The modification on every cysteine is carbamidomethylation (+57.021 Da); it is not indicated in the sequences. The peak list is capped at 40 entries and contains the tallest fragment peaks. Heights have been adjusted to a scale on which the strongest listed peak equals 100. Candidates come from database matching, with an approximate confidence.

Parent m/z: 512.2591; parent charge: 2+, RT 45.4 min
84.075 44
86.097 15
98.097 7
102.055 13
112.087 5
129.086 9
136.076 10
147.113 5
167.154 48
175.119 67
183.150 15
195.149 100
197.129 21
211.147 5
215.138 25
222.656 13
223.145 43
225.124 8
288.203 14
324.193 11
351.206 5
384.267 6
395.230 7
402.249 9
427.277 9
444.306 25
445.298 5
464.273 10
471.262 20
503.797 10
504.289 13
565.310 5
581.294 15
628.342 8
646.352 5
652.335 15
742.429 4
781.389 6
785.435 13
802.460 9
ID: ELESYNLR (prob. 99%)
PTMs: none
Formula: C44H70N12O16
Precursor error: +0.4 ppm
Backbone bonds with an ion: 6 of 7
Source protein: GTPase Obg (obg, Q97QW8)
Taxon: Streptococcus pneumoniae
Neutral mass: 1022.504 Da
Peak identities:
y1 175.119
a2 215.138
y5 652.335
imm L/I 86.097
y2 288.203
a1 102.055
imm Y 136.076
y3 402.249
b2-H2O 225.124
y6 781.389
imm R-NH3 112.087
y4 565.310

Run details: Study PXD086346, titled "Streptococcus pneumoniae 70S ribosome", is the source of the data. The sample analysed here came from Streptococcus pneumoniae TIGR4. Experimental condition: strain: TIGR4; material: purified 70S ribosome; extract: in-gel trypsin digest, three gel slices. The peptides result from digestion with trypsin. MS instrument: Q Exactive HF.